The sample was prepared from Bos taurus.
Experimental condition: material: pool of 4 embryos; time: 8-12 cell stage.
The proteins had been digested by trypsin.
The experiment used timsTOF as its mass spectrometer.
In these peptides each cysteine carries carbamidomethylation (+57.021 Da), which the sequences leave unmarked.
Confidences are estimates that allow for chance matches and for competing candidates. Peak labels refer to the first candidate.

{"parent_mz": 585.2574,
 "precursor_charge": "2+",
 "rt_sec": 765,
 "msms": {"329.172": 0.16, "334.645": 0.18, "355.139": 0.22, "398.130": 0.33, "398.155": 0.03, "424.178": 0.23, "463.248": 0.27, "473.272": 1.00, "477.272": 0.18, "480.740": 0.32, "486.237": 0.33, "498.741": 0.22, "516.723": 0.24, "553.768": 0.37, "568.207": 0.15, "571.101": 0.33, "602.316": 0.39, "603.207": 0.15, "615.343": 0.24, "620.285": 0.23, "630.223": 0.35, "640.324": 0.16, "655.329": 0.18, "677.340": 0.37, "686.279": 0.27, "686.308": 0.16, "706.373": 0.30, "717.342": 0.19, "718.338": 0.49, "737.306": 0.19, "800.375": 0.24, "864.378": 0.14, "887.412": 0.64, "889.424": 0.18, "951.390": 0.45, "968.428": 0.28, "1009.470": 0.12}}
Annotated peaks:
y5 473.272
y6 +E 602.316
y7 +D 717.342
y8 +M[+15.9949] 864.378
b5 568.207
y8-CH4SO 800.375
y8-NH3++ 424.178
y9-CH4SO 887.412
Hits:
  AFSM[+15.9949]DEPASAK [0.99]
PTMs: oxidation on M4
Precursor mass error: -5.8 ppm
Bonds covered: 4 of 10
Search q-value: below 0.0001
From protein: G-protein coupled receptor family C group 5 member C (GPRC5C, Q2YDG0)
Residues: 343-353
Observed mass: 1168.500 Da